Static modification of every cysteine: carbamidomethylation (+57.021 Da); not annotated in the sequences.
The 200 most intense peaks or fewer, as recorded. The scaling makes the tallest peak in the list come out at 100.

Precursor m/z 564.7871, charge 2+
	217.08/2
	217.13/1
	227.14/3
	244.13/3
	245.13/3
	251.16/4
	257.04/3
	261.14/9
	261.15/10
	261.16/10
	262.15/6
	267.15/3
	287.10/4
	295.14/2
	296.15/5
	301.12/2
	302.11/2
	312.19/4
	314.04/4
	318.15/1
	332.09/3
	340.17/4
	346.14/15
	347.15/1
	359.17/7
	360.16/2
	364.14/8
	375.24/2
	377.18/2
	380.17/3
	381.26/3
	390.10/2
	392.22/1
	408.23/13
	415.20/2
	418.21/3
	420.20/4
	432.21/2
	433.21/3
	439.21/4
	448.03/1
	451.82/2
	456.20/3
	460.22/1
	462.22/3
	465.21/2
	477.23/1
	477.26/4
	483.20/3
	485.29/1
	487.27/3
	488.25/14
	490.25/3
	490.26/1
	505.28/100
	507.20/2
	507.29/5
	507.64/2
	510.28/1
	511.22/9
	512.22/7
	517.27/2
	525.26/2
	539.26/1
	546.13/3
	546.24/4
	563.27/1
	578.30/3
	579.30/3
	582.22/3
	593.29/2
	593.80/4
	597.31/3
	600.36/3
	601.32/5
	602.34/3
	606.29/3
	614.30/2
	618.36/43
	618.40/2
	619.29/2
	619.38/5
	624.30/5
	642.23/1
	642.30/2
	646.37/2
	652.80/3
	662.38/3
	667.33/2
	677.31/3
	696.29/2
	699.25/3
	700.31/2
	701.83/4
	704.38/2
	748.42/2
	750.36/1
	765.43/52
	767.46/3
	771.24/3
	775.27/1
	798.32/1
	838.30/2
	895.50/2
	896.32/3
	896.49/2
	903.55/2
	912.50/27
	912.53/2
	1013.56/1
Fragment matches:
ion	m/z
y2 +NK	261.15
y3 +F	408.23
y4 +P	505.28
y5 +L	618.36
y6 +F	765.43
y7 +F	912.50
y8 +T	1013.56
b2 +DT	217.08
b4 +FF	511.22
b5 +L	624.30
y2-NH3	244.13
y4-H2O	487.27
y4-NH3	488.25
y5-NH3	601.32
y6-NH3	748.42
b3-H2O	346.14
b5-H2O	606.29
internal PF	245.13
internal FL	261.16
internal FF-CO	267.15
internal FF	295.14
internal PFN	359.17
Suggested sequence: DTFFLPFNK
Estimated confidence: 0.99
Chemical formula: C56H77N11O14
Theoretical neutral mass: 1127.5651 Da
Error: -4.9 ppm
Bond coverage: 7 of 8
Source protein: Type I restriction-modification system restriction subunit (CCNA_00659, A0A0H3C5A5)

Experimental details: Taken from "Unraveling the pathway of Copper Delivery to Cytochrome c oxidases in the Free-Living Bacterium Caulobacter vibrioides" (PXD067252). The sample originates from Caulobacter vibrioides NA1000. Experimental condition: strain: NA1000; material: whole cells. The digesting enzyme was trypsin. Instrument: timsTOF Pro.